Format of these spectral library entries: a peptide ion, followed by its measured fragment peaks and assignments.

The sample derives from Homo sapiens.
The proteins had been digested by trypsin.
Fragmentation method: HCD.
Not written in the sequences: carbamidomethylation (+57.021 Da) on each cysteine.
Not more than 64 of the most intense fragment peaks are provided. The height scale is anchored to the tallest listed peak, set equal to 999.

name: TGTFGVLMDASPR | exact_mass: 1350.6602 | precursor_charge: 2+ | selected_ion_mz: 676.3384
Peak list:
- Mz=110.072, intensity=78
- Mz=120.081, intensity=131, assignment=imm. F
- Mz=129.102, intensity=157
- Mz=129.471, intensity=95
- Mz=130.164, intensity=86
- Mz=131.050, intensity=75
- Mz=136.076, intensity=275
- Mz=147.112, intensity=89
- Mz=153.131, intensity=93
- Mz=156.228, intensity=117
- Mz=187.144, intensity=327
- Mz=187.724, intensity=91
- Mz=201.127, intensity=104
- Mz=215.139, intensity=143
- Mz=226.172, intensity=102
- Mz=228.135, intensity=155
- Mz=242.115, intensity=153, assignment=b(3)-H2O
- Mz=258.103, intensity=111
- Mz=272.171, intensity=212, assignment=y(2)
- Mz=278.114, intensity=294
- Mz=296.583, intensity=136
- Mz=313.026, intensity=180
- Mz=338.182, intensity=149
- Mz=359.202, intensity=199, assignment=y(3)
- Mz=430.240, intensity=230, assignment=y(4)
- Mz=545.271, intensity=910, assignment=y(5)
- Mz=548.323, intensity=521
- Mz=731.438, intensity=175
- Mz=742.487, intensity=188
- Mz=750.882, intensity=160
- Mz=789.401, intensity=999, assignment=y(7)
- Mz=945.487, intensity=270, assignment=y(9)
- Mz=1240.006, intensity=193
Posterior probability: 99%

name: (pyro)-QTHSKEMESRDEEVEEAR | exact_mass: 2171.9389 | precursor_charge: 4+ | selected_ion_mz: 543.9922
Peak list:
- Mz=129.102, intensity=304
- Mz=147.113, intensity=70
- Mz=158.093, intensity=89, assignment=y(1)-NH3
- Mz=175.119, intensity=393, assignment=y(1)
- Mz=186.124, intensity=105
- Mz=216.134, intensity=66, assignment=SK internal
- Mz=229.130, intensity=93, assignment=y(2)-NH3
- Mz=241.082, intensity=67
- Mz=246.156, intensity=725, assignment=y(2)
- Mz=256.129, intensity=128
- Mz=283.140, intensity=78, assignment=b(5)++
- Mz=322.151, intensity=180, assignment=a(3)
- Mz=327.166, intensity=61
- Mz=332.135, intensity=73, assignment=b(3)-H2O
- Mz=333.664, intensity=116
- Mz=338.656, intensity=110, assignment=b(6)-H2O++
- Mz=347.661, intensity=129, assignment=b(6)++
- Mz=350.146, intensity=366, assignment=b(3)
- Mz=357.188, intensity=110, assignment=y(3)-H2O
- Mz=375.178, intensity=104
- Mz=375.200, intensity=573, assignment=y(3)
- Mz=375.684, intensity=58
- Mz=389.180, intensity=62
- Mz=409.183, intensity=97, assignment=a(4)
- Mz=437.178, intensity=233, assignment=b(4)
- Mz=438.187, intensity=60, assignment=b(11)+++
- Mz=481.205, intensity=70, assignment=b(12)+++
- Mz=486.231, intensity=255, assignment=y(4)-H2O
- Mz=488.210, intensity=59, assignment=ESRD internal
- Mz=504.241, intensity=999, assignment=y(4)
- Mz=514.888, intensity=94
- Mz=524.219, intensity=124, assignment=b(13)+++
- Mz=539.489, intensity=65, assignment=parent-H2O++++
- Mz=539.740, intensity=70, assignment=parent-NH3++++
- Mz=547.262, intensity=56, assignment=b(5)-H2O
- Mz=565.273, intensity=148, assignment=b(5)
- Mz=590.325, intensity=82
- Mz=601.276, intensity=69, assignment=y(10)-H2O++
- Mz=603.310, intensity=251, assignment=y(5)
- Mz=610.281, intensity=376, assignment=y(10)++
- Mz=617.253, intensity=110
- Mz=632.300, intensity=64
- Mz=656.785, intensity=128, assignment=b(11)++
- Mz=665.797, intensity=172, assignment=y(11)-H2O++
- Mz=674.802, intensity=328, assignment=y(11)++
- Mz=679.787, intensity=57
- Mz=694.316, intensity=100, assignment=b(6)
- Mz=707.307, intensity=87
- Mz=721.304, intensity=213, assignment=b(12)++
- Mz=731.318, intensity=62, assignment=y(12)-H2O++
- Mz=740.323, intensity=305, assignment=y(12)++
- Mz=746.295, intensity=66
- Mz=760.361, intensity=71
- Mz=762.824, intensity=54
- Mz=771.828, intensity=159
- Mz=776.821, intensity=154, assignment=b(13)-H2O++
- Mz=785.826, intensity=485, assignment=b(13)++
- Mz=795.839, intensity=86, assignment=y(13)-H2O++
- Mz=804.844, intensity=174, assignment=y(13)++
- Mz=831.395, intensity=106
- Mz=832.398, intensity=115
- Mz=835.360, intensity=65, assignment=b(14)++
- Mz=874.453, intensity=66
- Mz=877.334, intensity=79
Posterior probability: 99%

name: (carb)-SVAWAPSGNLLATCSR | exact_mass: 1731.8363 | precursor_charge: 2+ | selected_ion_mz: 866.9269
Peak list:
- Mz=147.113, intensity=17
- Mz=159.092, intensity=32, assignment=imm. W
- Mz=171.077, intensity=12
- Mz=173.129, intensity=14
- Mz=175.119, intensity=19, assignment=y(1)
- Mz=178.732, intensity=10
- Mz=183.054, intensity=15
- Mz=183.148, intensity=18
- Mz=185.165, intensity=38
- Mz=198.088, intensity=15
- Mz=200.139, intensity=19, assignment=NL-CO internal
- Mz=212.103, intensity=150, assignment=b(2)-H2O
- Mz=213.160, intensity=31
- Mz=219.885, intensity=18
- Mz=226.117, intensity=17
- Mz=228.134, intensity=18, assignment=NL internal
- Mz=230.113, intensity=232, assignment=b(2)
- Mz=258.123, intensity=20, assignment=AW internal
- Mz=267.675, intensity=15
- Mz=267.711, intensity=26
- Mz=270.181, intensity=16
- Mz=280.095, intensity=29
- Mz=301.150, intensity=621, assignment=b(3)
- Mz=331.291, intensity=14
- Mz=357.191, intensity=15, assignment=VAW internal
- Mz=371.236, intensity=13
- Mz=411.796, intensity=15
- Mz=425.544, intensity=16
- Mz=459.233, intensity=15, assignment=y(8)-NH3++
- Mz=472.713, intensity=16
- Mz=487.229, intensity=152, assignment=b(4)
- Mz=523.236, intensity=29
- Mz=525.243, intensity=16
- Mz=558.268, intensity=59, assignment=b(5)
- Mz=562.666, intensity=61
- Mz=562.760, intensity=69
- Mz=588.295, intensity=115, assignment=y(11)++
- Mz=589.307, intensity=17
- Mz=594.266, intensity=71, assignment=y(5)
- Mz=620.130, intensity=18
- Mz=662.775, intensity=20
- Mz=694.319, intensity=72
- Mz=707.361, intensity=23
- Mz=741.952, intensity=20
- Mz=909.454, intensity=21
- Mz=910.447, intensity=24
- Mz=914.497, intensity=21
- Mz=934.477, intensity=24, assignment=y(8)
- Mz=991.506, intensity=27, assignment=y(9)
- Mz=1003.512, intensity=24
- Mz=1035.550, intensity=24
- Mz=1061.557, intensity=27
- Mz=1078.528, intensity=37, assignment=y(10)
- Mz=1118.579, intensity=81
- Mz=1120.584, intensity=83
- Mz=1157.550, intensity=23
- Mz=1175.582, intensity=999, assignment=y(11)
- Mz=1205.651, intensity=22
- Mz=1246.619, intensity=341, assignment=y(12)
- Mz=1358.758, intensity=57
- Mz=1378.611, intensity=24
- Mz=1432.721, intensity=35
- Mz=1433.700, intensity=64
- Mz=1564.552, intensity=29
Posterior probability: 99%

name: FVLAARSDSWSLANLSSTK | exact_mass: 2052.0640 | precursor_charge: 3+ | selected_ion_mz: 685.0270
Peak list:
- Mz=110.071, intensity=68
- Mz=118.790, intensity=45
- Mz=120.081, intensity=680, assignment=imm. F
- Mz=129.102, intensity=127, assignment=y(1)-H2O
- Mz=130.065, intensity=101
- Mz=147.113, intensity=46, assignment=y(1)
- Mz=159.092, intensity=192, assignment=y(3)-H2O++
- Mz=185.129, intensity=105, assignment=LA internal
- Mz=219.149, intensity=824, assignment=a(2)
- Mz=228.470, intensity=42
- Mz=244.166, intensity=137
- Mz=247.144, intensity=299, assignment=b(2)
- Mz=289.940, intensity=43
- Mz=324.497, intensity=43
- Mz=335.196, intensity=73, assignment=y(3)
- Mz=360.231, intensity=62, assignment=b(3)
- Mz=391.714, intensity=44
- Mz=407.597, intensity=45
- Mz=408.787, intensity=44
- Mz=412.344, intensity=45
- Mz=422.229, intensity=86, assignment=y(4)
- Mz=437.662, intensity=46
- Mz=440.681, intensity=44
- Mz=446.541, intensity=48
- Mz=509.056, intensity=45
- Mz=535.315, intensity=82, assignment=y(5)
- Mz=557.053, intensity=47
- Mz=649.358, intensity=189, assignment=y(6)
- Mz=720.388, intensity=166, assignment=y(7)
- Mz=733.417, intensity=47
- Mz=748.927, intensity=53
- Mz=811.935, intensity=116
- Mz=815.490, intensity=44
- Mz=822.717, intensity=47
- Mz=833.491, intensity=159, assignment=y(8)
- Mz=834.481, intensity=45
- Mz=835.445, intensity=51
- Mz=835.826, intensity=51
- Mz=836.444, intensity=54
- Mz=838.439, intensity=87, assignment=y(16)-H2O++
- Mz=840.748, intensity=75
- Mz=847.430, intensity=412, assignment=y(16)++
- Mz=860.478, intensity=75, assignment=b(8)
- Mz=875.484, intensity=79
- Mz=882.508, intensity=73
- Mz=885.988, intensity=87
- Mz=894.990, intensity=80
- Mz=903.972, intensity=999, assignment=y(17)++
- Mz=920.532, intensity=148
- Mz=921.523, intensity=72
- Mz=947.504, intensity=169, assignment=b(9)
- Mz=953.511, intensity=242, assignment=y(18)++
- Mz=954.031, intensity=149
- Mz=1015.221, intensity=51
- Mz=1092.950, intensity=52
- Mz=1202.655, intensity=62
- Mz=1218.423, intensity=54
- Mz=1220.653, intensity=95
- Mz=1387.565, intensity=54
- Mz=1616.118, intensity=50
- Mz=1624.658, intensity=65
- Mz=1853.460, intensity=64
- Mz=1893.213, intensity=73
- Mz=1901.270, intensity=65
Posterior probability: 99%

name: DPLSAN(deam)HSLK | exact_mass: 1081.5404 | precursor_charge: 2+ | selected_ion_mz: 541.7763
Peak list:
- Mz=101.071, intensity=85
- Mz=102.055, intensity=43
- Mz=110.071, intensity=85, assignment=imm. H
- Mz=120.080, intensity=64
- Mz=129.102, intensity=161, assignment=y(1)-H2O
- Mz=130.086, intensity=108, assignment=y(1)-NH3
- Mz=136.075, intensity=180
- Mz=147.113, intensity=280, assignment=y(1)
- Mz=167.081, intensity=47
- Mz=183.149, intensity=170, assignment=PL-CO internal
- Mz=185.092, intensity=635, assignment=a(2)
- Mz=201.125, intensity=38, assignment=LS internal
- Mz=207.112, intensity=109
- Mz=211.144, intensity=79, assignment=PL internal
- Mz=213.087, intensity=561, assignment=b(2)
- Mz=253.095, intensity=37, assignment=N(deam)H internal
- Mz=260.197, intensity=47, assignment=y(2)
- Mz=285.168, intensity=37
- Mz=298.177, intensity=63, assignment=a(3)
- Mz=326.171, intensity=173, assignment=b(3)
- Mz=347.232, intensity=63, assignment=y(3)
- Mz=395.196, intensity=43, assignment=b(4)-H2O
- Mz=398.255, intensity=40
- Mz=411.166, intensity=50
- Mz=413.207, intensity=70, assignment=b(4)
- Mz=435.743, intensity=60, assignment=y(8)++
- Mz=475.257, intensity=82, assignment=y(9)-H2O++
- Mz=481.841, intensity=65
- Mz=484.262, intensity=458, assignment=y(9)++
- Mz=498.199, intensity=45
- Mz=503.255, intensity=91
- Mz=524.250, intensity=78
- Mz=532.261, intensity=49
- Mz=532.760, intensity=143
- Mz=534.963, intensity=59
- Mz=535.291, intensity=45
- Mz=535.629, intensity=50
- Mz=548.305, intensity=59
- Mz=562.297, intensity=268
- Mz=563.309, intensity=52
- Mz=587.320, intensity=66
- Mz=599.320, intensity=88, assignment=y(5)
- Mz=611.289, intensity=66
- Mz=629.859, intensity=42
- Mz=644.361, intensity=55
- Mz=670.352, intensity=204, assignment=y(6)
- Mz=684.883, intensity=40
- Mz=692.884, intensity=51
- Mz=693.878, intensity=110
- Mz=694.897, intensity=42
- Mz=708.353, intensity=63
- Mz=738.394, intensity=43
- Mz=739.377, intensity=103, assignment=y(7)-H2O
- Mz=746.903, intensity=62
- Mz=757.211, intensity=51
- Mz=757.266, intensity=47
- Mz=757.382, intensity=999, assignment=y(7)
- Mz=768.382, intensity=37
- Mz=775.929, intensity=65
- Mz=850.415, intensity=40
- Mz=852.481, intensity=39
- Mz=870.468, intensity=520, assignment=y(8)
- Mz=871.486, intensity=40
- Mz=880.472, intensity=50
Posterior probability: 99%

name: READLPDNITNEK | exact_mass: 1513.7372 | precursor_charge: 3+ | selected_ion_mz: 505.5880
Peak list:
- Mz=102.055, intensity=90, assignment=imm. E
- Mz=110.072, intensity=348
- Mz=120.081, intensity=210
- Mz=129.066, intensity=24
- Mz=129.102, intensity=240, assignment=y(1)-H2O
- Mz=130.066, intensity=22, assignment=y(2)-NH3++
- Mz=130.086, intensity=165, assignment=y(1)-NH3
- Mz=136.076, intensity=100
- Mz=141.103, intensity=37
- Mz=147.113, intensity=140, assignment=y(1)
- Mz=152.459, intensity=20
- Mz=155.118, intensity=27
- Mz=169.134, intensity=151
- Mz=175.119, intensity=117
- Mz=183.149, intensity=28
- Mz=185.093, intensity=29, assignment=PD-CO internal
- Mz=197.128, intensity=36
- Mz=201.123, intensity=34
- Mz=213.087, intensity=141, assignment=PD internal
- Mz=216.098, intensity=37, assignment=TN internal
- Mz=223.432, intensity=21
- Mz=230.077, intensity=28, assignment=DN internal
- Mz=233.131, intensity=122
- Mz=241.130, intensity=34
- Mz=244.165, intensity=26
- Mz=249.099, intensity=27
- Mz=258.144, intensity=45, assignment=y(2)-H2O
- Mz=261.124, intensity=42
- Mz=276.157, intensity=30, assignment=y(2)
- Mz=294.148, intensity=31
- Mz=295.970, intensity=23
- Mz=326.175, intensity=28
- Mz=327.130, intensity=39, assignment=PDN internal
- Mz=341.218, intensity=92
- Mz=373.175, intensity=26, assignment=y(3)-NH3
- Mz=390.198, intensity=37, assignment=y(3)
- Mz=400.231, intensity=98
- Mz=455.186, intensity=48, assignment=b(4)-NH3
- Mz=472.215, intensity=999, assignment=b(4)
- Mz=491.247, intensity=208, assignment=y(4)
- Mz=514.756, intensity=24
- Mz=580.348, intensity=26
- Mz=585.298, intensity=268, assignment=b(5)
- Mz=586.311, intensity=24
- Mz=601.787, intensity=27
- Mz=604.333, intensity=23, assignment=y(5)
- Mz=650.321, intensity=29
- Mz=658.307, intensity=24
- Mz=714.325, intensity=25
- Mz=718.371, intensity=77, assignment=y(6)
- Mz=797.372, intensity=40, assignment=b(7)
- Mz=816.399, intensity=32
- Mz=833.399, intensity=46, assignment=y(7)
- Mz=837.490, intensity=30
- Mz=911.423, intensity=44, assignment=b(8)
- Mz=913.689, intensity=28
- Mz=1316.693, intensity=26
Posterior probability: 99%